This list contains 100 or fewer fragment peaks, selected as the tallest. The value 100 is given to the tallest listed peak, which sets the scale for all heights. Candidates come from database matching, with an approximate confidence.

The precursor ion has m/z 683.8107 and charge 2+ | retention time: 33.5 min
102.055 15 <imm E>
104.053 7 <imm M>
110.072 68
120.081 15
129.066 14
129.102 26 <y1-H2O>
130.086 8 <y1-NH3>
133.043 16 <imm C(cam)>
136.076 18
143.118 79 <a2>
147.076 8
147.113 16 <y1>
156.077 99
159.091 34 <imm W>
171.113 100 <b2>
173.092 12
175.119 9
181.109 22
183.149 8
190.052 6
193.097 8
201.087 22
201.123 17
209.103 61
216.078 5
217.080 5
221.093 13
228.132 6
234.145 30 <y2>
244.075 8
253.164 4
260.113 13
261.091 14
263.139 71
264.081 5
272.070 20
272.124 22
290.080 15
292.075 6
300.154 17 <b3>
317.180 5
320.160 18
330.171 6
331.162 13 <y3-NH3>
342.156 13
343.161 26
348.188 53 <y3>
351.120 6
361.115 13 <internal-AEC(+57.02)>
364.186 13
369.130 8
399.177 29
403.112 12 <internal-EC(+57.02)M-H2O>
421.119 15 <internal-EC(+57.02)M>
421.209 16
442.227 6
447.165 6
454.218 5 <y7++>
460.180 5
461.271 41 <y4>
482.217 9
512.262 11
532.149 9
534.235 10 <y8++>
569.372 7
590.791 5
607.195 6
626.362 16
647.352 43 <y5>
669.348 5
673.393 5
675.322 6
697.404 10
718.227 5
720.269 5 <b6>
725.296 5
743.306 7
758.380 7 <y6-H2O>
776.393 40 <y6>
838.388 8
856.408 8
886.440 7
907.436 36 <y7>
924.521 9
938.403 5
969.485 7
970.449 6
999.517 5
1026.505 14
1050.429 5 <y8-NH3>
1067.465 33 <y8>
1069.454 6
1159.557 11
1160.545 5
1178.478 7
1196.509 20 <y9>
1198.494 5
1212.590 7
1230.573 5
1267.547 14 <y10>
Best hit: VAEC(+57.02)MEWLNSK, probability 99%
Mods: carbamidomethylation on C4 | Elemental formula: C58H91N15O19S2 | Bonds covered: 10 of 10 | Protein's organism: Arabidopsis thaliana

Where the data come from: Sample: Arabidopsis thaliana. The sample: material: anthers; time: flower stage 12-15; genotype: wild type; extract: anti-FLAG immunoprecipitation. The protease used was trypsin. The instrument was LTQ, and the fragmentation method was HCD.